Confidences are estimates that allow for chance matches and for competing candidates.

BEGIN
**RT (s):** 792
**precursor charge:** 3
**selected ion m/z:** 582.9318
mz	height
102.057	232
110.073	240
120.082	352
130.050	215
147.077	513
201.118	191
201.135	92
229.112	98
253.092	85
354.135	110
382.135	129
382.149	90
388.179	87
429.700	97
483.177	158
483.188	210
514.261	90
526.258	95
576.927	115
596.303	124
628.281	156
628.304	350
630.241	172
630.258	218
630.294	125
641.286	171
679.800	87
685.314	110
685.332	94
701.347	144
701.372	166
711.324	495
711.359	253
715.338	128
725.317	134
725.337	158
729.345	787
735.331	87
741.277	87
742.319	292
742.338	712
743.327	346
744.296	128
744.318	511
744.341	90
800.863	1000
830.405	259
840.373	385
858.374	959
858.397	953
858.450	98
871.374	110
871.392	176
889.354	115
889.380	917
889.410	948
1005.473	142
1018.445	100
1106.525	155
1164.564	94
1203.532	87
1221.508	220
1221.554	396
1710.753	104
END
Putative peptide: DLRENTEFTDHELQ
Certainty: 99%
Also possible: nothing close
Error: -6.9 ppm | Share of listed intensity explained: 55% | Bond coverage: 10 of 13 | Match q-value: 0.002 | Taxon: Homo sapiens | Precursor neutral mass: 1745.774 Da | Order taken from the database: D1-E4
Assigned peaks: [(147.077, "y1"), (526.258, "y4"), (641.286, "y5"), (742.338, "y6"), (889.410, "y7"), (1018.445, "y8"), (514.261, "b4"), (628.304, "b5"), (729.345, "b6"), (858.397, "b7"), (429.700, "b7^2+"), (1005.473, "b8"), (1106.525, "b9"), (1221.554, "b10"), (679.800, "b11^2+"), (744.318, "b12^2+"), (800.863, "b13^2+"), (130.050, "y1-NH3"), (725.317, "y6-NH3"), (871.392, "y7-H2O"), (840.373, "b7-H2O"), (1203.532, "b10-H2O"), (735.331, "b12-H2O^2+"), (576.927, "parent-H2O^3+"), (253.092, "DH internal"), (382.135, "DHE internal"), (110.073, "immonium H"), (120.082, "immonium F")]

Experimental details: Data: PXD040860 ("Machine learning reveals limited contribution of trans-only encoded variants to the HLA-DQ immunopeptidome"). Origin (species): Homo sapiens. The sample: run type: fraction series; strain: IHW09004; material: HLA-homozygous B lymphoblastoid cells; medium: RPMI with 15% fetal bovine serum and sodium pyruvate; extract: HLA-DQ-bound peptides (SPVL3 antibody affinity eluate); fraction: RP-HPLC fraction 19. Protease digestion: not performed. What were the spectra measured on? TripleTOF 5600.